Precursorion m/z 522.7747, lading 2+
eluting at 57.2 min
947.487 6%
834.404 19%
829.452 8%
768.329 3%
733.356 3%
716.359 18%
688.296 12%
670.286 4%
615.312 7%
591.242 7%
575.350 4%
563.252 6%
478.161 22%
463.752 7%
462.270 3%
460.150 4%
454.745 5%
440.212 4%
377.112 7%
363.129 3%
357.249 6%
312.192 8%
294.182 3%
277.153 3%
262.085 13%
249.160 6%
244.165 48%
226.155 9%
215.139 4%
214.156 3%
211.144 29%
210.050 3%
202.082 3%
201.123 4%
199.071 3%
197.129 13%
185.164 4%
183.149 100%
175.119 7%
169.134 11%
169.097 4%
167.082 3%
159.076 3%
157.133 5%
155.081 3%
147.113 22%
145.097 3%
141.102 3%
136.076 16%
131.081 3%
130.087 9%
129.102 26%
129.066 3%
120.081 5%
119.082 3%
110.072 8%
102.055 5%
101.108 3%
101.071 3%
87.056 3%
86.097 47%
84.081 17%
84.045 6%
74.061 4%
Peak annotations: y1+ +K at 147.11, y2+ +P at 244.17, y3+ +I at 357.25, y6+ +C[Carbamidomethyl]TD at 733.36, y7+ +T at 834.40, y8+ +I at 947.49, b2+ +PI at 211.14, b3+ +T at 312.19, b6+ +C[Carbamidomethyl]TD at 688.30, y1-H2O+ at 129.10, y1-NH3+ at 130.09, y2-H2O+ at 226.16, b3-H2O+ at 294.18, b6-H2O+ at 670.29, a2+ at 183.15, int. IT-H2O at 197.13, int. IT at 215.14, int. TC[Carbamidomethyl] at 262.09, int. C[Carbamidomethyl]TD at 377.11, int. TC[Carbamidomethyl]TD at 478.16, immonium T at 74.06, immonium K-NH3 at 84.08, immonium L/I at 86.10, immonium K at 101.11
Call: PITC[Carbamidomethyl]TDIPK 99%
Modified residues: carbamidomethylation on C4 | Chemical formula: C45H77N11O15S | Calculated monoisotopic mass: 1043.5321 Da | Precursor error: +2.6 ppm | Order not fixed by the main ion series: C4-D6

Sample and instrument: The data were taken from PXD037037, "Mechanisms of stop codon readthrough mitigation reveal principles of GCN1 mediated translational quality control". Organisms in this study: Caenorhabditis elegans and Homo sapiens. Digestion protease: trypsin. Fragment spectra were generated by HCD and measured on Q Exactive HF.